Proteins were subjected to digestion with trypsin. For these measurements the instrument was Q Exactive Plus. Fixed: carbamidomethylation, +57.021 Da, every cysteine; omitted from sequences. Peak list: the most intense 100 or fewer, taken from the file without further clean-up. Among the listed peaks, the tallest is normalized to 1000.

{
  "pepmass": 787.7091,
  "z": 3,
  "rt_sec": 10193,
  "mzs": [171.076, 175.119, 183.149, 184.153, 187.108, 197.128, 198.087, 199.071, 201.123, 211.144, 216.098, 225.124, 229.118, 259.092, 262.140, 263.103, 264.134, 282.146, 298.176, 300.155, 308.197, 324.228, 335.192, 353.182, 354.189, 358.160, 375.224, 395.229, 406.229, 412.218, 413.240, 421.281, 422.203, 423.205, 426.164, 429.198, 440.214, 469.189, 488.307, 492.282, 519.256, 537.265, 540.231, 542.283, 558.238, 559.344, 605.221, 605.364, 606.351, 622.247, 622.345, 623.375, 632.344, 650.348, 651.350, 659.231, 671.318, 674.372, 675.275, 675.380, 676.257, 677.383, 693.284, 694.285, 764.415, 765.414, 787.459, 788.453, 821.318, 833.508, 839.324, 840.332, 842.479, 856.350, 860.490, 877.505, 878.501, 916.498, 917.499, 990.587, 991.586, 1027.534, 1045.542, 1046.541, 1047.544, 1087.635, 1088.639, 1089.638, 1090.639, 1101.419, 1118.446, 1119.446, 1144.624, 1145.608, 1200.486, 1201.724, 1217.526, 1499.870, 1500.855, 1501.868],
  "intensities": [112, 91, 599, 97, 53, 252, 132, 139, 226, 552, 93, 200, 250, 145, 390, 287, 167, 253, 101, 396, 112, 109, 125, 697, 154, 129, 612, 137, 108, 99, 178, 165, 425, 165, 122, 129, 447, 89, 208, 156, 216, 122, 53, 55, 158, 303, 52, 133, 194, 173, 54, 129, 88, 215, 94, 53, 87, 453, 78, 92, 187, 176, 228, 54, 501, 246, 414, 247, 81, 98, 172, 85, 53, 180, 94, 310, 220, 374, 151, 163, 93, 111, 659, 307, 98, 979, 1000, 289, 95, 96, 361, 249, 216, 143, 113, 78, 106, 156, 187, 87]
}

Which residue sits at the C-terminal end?
K (lysine).

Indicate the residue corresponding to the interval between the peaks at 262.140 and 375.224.
Spacing 113.084 -> leucine or isoleucine (L/I), residue mass 113.084.

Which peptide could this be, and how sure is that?
1. YTNNEAYFDVVEEIDAIIDK	almost certain

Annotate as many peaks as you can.
262.140 (y2), 375.224 (y3), 488.307 (y4), 559.344 (y5), 674.372 (y6), 916.498 (y8), 1045.542 (y9), 622.345 (y11²⁺), 622.247 (b5), 693.284 (b6), 856.350 (b7), 1118.446 (b9), 1027.534 (y9-H2O), 605.221 (b5-NH3), 675.275 (b6-H2O), 676.257 (b6-NH3), 839.324 (b7-NH3), 1101.419 (b9-NH3), 1200.486 (b10-NH3), 300.155 (int IDA), 358.160 (int VEE), 413.240 (int IDAI), 426.164 (int YFD), 429.198 (int EIDA), 675.380 (y6 13C), 694.285 (b6 13C), 840.332 (b7-NH3 13C), 917.499 (y8 13C), 1046.541 (y9 13C), 1047.544 (y9 13C2), 1119.446 (b9 13C)

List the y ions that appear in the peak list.
y2, y3, y4, y5, y6, y8, y9 and y11.

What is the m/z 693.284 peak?
m/z 693.284 is b6: the first 6 residues (YTNNEA), charge 1+.

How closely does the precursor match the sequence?
The theoretical value, m/z 787.7093, yields a relative error of -0.2 ppm.

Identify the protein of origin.
AP-3 complex subunit mu-1 (Ap3m1, Q9JKC8), residues 174 to 193 (shared; other genes: 1).